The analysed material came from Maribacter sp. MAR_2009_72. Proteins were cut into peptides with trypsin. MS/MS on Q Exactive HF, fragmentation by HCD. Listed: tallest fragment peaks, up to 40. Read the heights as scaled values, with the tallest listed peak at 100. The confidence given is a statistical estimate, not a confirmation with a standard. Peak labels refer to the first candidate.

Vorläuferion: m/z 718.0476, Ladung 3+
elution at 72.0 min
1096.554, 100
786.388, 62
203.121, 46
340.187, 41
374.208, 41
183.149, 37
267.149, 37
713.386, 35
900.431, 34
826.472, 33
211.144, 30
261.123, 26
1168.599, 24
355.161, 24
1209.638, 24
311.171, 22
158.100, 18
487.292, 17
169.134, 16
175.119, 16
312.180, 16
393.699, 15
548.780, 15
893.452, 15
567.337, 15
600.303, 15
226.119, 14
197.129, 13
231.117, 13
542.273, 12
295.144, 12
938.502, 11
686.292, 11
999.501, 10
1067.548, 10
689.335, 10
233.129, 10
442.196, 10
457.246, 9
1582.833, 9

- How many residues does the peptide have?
  The peptide is 18 residues long.

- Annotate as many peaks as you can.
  {"175.12": "y1", "312.18": "y2", "542.27": "y4", "689.34": "y5", "786.39": "y6", "393.70": "y6(2+)", "900.43": "y7", "999.50": "y8", "1096.55": "y9", "548.78": "y9(2+)", "1209.64": "y10", "1582.83": "y13", "231.12": "b2", "203.12": "a2", "169.13": "int(VP-28)", "183.15": "int(PI-28)", "197.13": "int(VP)", "211.14": "int(PI)", "233.13": "int(PY-28)", "261.12": "int(PY)", "311.17": "int(PVN)", "340.19": "int(PIE)", "374.21": "int(PYI)", "487.29": "int(PYIL)", "600.30": "int(PIEPY)", "713.39": "int(PIEPYI)"}

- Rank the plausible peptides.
  #1 MVPIEPYILPVNPFTEHR [99%]

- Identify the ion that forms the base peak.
  The peak at m/z 1096.554 is assigned to y9, which represents the last 9 residues (PVNPFTEHR), charge 1+.